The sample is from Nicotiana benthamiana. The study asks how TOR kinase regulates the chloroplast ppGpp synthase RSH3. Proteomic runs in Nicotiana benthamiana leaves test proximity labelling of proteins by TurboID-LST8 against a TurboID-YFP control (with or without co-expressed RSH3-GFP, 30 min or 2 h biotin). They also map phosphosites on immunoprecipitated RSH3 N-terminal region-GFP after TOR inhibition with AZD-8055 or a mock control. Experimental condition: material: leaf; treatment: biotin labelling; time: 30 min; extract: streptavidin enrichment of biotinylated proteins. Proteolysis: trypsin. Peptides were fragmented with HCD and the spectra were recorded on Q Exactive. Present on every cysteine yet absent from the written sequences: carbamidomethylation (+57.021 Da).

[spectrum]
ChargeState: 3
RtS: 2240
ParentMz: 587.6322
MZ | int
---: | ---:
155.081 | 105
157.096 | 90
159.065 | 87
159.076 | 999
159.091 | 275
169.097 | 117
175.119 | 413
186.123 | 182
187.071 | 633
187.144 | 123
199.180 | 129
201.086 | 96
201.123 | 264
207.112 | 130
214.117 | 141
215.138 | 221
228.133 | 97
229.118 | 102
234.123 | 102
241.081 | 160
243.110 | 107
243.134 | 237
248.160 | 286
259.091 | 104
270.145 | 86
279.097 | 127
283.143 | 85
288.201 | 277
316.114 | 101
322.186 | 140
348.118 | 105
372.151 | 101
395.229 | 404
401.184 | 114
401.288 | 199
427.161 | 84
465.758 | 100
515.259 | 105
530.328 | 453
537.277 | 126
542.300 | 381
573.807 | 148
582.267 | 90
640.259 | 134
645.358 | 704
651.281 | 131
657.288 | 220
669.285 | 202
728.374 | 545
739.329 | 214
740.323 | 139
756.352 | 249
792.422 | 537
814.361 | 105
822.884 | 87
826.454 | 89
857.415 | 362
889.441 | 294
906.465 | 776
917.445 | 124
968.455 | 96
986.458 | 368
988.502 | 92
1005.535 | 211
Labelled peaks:
- 175.12: y1
- 201.12: a2
- 229.12: b2
- 288.20: y2
- 372.15: int. ENQ
- 401.29: y3
- 530.33: y4
- 640.26: b6-NH3
- 645.36: y5
- 657.29: b6
- 739.33: b7-NH3
- 756.35: b7
- 792.42: y6
- 889.44: y7-NH3
- 906.47: y7
- 988.50: y8-NH3
- 1005.54: y8
Proposed peptide: VENQEGVVNFDEILR (99%)
Modifications: none
Elemental formula: C76H121N21O27
Monoisotopic mass: 1759.8741 Da
Mass error: +0.4 ppm
Precursor neutral mass: 1759.875 Da
Order not shown by the fragments: V1-E2, N3-G6
Likely also present: DAEEWFFTK/2 at m/z 586.77, with b2 187.07, y2 248.16, b3 316.11, y3 395.23, y4 542.30, y5 728.37, y6 857.42, y7 986.46